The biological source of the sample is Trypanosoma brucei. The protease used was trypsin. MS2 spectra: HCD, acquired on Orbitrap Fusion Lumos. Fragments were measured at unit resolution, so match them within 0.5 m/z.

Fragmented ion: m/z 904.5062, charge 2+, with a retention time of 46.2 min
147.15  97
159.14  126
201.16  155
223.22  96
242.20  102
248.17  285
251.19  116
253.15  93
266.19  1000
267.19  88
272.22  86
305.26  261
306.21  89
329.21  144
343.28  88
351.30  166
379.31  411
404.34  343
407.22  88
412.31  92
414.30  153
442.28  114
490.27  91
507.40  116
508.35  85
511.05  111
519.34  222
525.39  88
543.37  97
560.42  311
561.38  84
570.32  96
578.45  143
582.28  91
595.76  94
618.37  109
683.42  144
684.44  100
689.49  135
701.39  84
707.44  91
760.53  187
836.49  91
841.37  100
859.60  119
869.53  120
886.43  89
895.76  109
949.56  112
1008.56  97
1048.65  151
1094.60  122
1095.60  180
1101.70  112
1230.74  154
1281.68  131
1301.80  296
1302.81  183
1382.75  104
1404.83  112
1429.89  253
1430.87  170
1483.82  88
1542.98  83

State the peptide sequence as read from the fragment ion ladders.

The precursor has m/z 904.5062 and charge 2+, which gives a neutral mass of 1806.998 Da.

y series (read from the C-terminus; start 19.018, water plus a proton):
y1 147.15: +128.13 = K/Q
y3 305.26: +158.11 = a gap that fits A + S, or G + T (order open)
y4 404.34: +99.08 = V
y5 519.34: +115.00 = D
y6 618.37: +99.03 = V
y8 760.53: +142.16 = perhaps A + A
y9 859.60: +99.07 = V
y11 1101.70: +242.10 = a gap that fits E + L/I, or K/Q + N (order open)
y12 1230.74: +129.04 = E
y13 1301.80: +71.06 = A
y14 1429.89: +128.09 = K/Q
y15 1542.98: +113.09 = L/I
Step from the final y ion to the whole peptide (MH+): 265.03 = a gap that fits H + K/Q (order open)

Here is the b series, read from the N-terminus and starting from a proton (1.007):
b? 266.19: +265.18 = a gap that fits H + K/Q (order open)
b? 379.31: +113.12 = L/I
b? 507.40: +128.09 = K/Q
b? 578.45: +71.05 = A
b? 707.44: +128.99 = E
b? 836.49: +129.05 = E
b? 949.56: +113.07 = L/I
b? 1048.65: +99.09 = V
b? 1404.83: +356.18 = a gap, not read here

From these steps alone: <265.18>L(K/Q)AEELV<142.16>VDV<158.11>(K/Q). L stands for leucine or isoleucine, which have the same mass.

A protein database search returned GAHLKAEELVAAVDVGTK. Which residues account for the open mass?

265.18 = GAH (calculated 265.117)
142.16 = AA (calculated 142.074)
158.11 = GT (calculated 158.069)
Whole peptide: calculated 1806.984 Da, measured 1806.998.

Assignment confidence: almost certain
Peak labels: y1 (147.15); b3-H2O or y2 (248.17); b3 (266.19); y3 (305.26); a4 (351.30); b4 (379.31); y4 (404.34); b5-NH3 (490.27); b5 (507.40); y5 (519.34); b6-H2O or b11^2+ (560.42); b6 (578.45); y6 (618.37); y7 or b7-H2O (689.49); b7 (707.44); y8 (760.53); b8 (836.49); y9 (859.60); parent-H2O^2+ (895.76); b9 (949.56); b10 (1048.65); y11 (1101.70); y12 (1230.74); y13 (1301.80); y13 M+1 (1302.81); b14 (1404.83); y14 (1429.89); y14 M+1 (1430.87); y15 (1542.98)